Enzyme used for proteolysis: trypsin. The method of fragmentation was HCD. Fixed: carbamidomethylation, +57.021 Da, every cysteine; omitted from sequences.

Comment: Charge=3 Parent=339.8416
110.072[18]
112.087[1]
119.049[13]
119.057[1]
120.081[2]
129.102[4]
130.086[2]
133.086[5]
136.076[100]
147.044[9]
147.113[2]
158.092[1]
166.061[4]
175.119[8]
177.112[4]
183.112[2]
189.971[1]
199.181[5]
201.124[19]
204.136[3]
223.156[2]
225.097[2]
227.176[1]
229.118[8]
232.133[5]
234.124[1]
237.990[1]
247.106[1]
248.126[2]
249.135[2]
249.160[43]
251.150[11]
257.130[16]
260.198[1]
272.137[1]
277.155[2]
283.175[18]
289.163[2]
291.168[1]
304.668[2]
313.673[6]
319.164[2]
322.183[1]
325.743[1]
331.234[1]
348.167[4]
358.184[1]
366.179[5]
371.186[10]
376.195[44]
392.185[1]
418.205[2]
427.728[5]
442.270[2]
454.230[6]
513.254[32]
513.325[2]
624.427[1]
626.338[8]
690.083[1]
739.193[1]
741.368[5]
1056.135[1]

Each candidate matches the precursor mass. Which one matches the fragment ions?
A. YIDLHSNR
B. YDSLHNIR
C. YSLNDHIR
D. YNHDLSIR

A fits best.

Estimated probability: 99%
Labelled peaks:
136.076: Imm-Y
376.195: y3
249.160: a2
513.254: y4
201.124: internal ID-CO
110.072: Imm-H
257.130: y4^2
251.150: internal LH
371.186: y6^2
229.118: internal ID
626.338: y5
175.119: y1
313.673: y5^2
427.728: y7^2
741.368: y6
366.179: internal DLH
248.126: y4-H2O^2
277.155: b2
289.163: y2
223.156: internal LH-CO
304.668: y5-H2O^2
225.097: internal HS
272.137: y2-NH3
358.184: y3-H2O
392.185: b3
158.092: y1-NH3
112.087: Imm-R-NH3